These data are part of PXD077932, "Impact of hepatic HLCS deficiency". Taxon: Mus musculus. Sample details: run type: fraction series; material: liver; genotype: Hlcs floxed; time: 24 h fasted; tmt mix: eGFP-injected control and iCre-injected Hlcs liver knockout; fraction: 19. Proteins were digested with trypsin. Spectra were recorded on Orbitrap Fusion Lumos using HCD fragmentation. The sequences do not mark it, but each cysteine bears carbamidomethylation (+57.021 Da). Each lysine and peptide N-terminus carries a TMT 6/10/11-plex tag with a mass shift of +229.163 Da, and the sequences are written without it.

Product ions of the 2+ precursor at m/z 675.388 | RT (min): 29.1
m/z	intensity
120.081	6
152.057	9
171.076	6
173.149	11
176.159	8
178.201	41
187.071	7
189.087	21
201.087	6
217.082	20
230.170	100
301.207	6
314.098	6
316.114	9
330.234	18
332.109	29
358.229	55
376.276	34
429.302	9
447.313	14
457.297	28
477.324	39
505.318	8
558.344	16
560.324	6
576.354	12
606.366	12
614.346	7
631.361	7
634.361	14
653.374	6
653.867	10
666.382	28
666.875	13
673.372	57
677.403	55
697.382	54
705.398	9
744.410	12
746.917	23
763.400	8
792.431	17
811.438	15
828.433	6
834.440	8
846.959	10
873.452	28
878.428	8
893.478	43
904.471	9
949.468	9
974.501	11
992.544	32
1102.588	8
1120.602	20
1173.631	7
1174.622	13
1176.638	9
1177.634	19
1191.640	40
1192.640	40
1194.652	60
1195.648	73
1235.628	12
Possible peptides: {"QVTDAETK": "good"}
PTMs: only the fixed ones
Elemental formula: C52[13C]8H102N12[15N]2O20
Calculated mass: 1348.7604 Da
Precursor neutral mass: 1348.761 Da
Order not shown by the fragments: none
Peak assignments: 230.17 = tag ion, 316.11 = internal DAE, 330.23 = a1, 358.23 = b1, 376.28 = y1, 429.30 = a2, 457.30 = b2, 477.32 = y2, 558.34 = b3, 606.37 = y3, 666.38 = p-H2O²⁺, 666.88 = p-NH3²⁺, 673.37 = b4, 677.40 = y4, 744.41 = b5, 792.43 = y5, 873.45 = b6, 893.48 = y6, 974.50 = b7, 992.54 = y7